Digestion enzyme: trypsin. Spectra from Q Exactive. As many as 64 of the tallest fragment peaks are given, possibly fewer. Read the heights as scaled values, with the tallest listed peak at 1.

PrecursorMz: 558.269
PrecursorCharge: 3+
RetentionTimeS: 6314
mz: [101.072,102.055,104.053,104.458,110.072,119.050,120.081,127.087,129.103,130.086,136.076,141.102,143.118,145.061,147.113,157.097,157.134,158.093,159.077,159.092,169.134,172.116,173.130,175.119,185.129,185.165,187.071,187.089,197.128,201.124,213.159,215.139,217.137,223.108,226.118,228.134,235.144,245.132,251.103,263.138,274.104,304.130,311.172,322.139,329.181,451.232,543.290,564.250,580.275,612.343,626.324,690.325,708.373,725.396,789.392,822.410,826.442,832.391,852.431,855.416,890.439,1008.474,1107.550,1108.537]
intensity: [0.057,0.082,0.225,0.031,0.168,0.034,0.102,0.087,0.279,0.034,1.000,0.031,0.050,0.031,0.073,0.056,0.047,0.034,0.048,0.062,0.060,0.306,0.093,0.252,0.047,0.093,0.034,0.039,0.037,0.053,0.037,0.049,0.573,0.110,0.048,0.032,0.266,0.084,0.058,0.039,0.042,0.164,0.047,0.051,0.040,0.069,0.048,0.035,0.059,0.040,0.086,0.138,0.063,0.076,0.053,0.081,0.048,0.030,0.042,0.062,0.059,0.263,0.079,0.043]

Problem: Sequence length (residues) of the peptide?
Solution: A total of 14 residues.

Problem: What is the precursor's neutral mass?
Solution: Applying (m/z − 1.00728) × 3 yields 1671.785 Da.

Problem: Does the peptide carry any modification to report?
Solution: No modification to report.

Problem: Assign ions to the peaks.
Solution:
102.055	imm(E)
104.053	imm(M)
120.081	imm(F)
129.103	internal VG-CO
136.076	imm(Y)
157.097	internal VG
157.134	internal IA-CO
158.093	y1-NH3+
159.077	internal AS
175.119	y1+
185.129	internal IA
187.071	internal GE
217.137	a2+
223.108	internal SY-CO
226.118	y3++
235.144	internal YV-CO
245.132	b2+
251.103	internal SY
263.138	internal YV
304.130	internal ASY-H2O
322.139	internal ASY
451.232	y3+
580.275	y4+
708.373	y5+
822.410	y6+
1008.474	y8+
1107.550	y9+

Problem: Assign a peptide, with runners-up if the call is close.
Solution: MIASYVGENKEFER [99%]

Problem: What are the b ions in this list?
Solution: b2.

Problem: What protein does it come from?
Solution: 3-oxoacid CoA-transferase, A subunit (L490_0107, A0ABR4RLD2), residues 104 to 117; it is shared, with other genes numbering 1.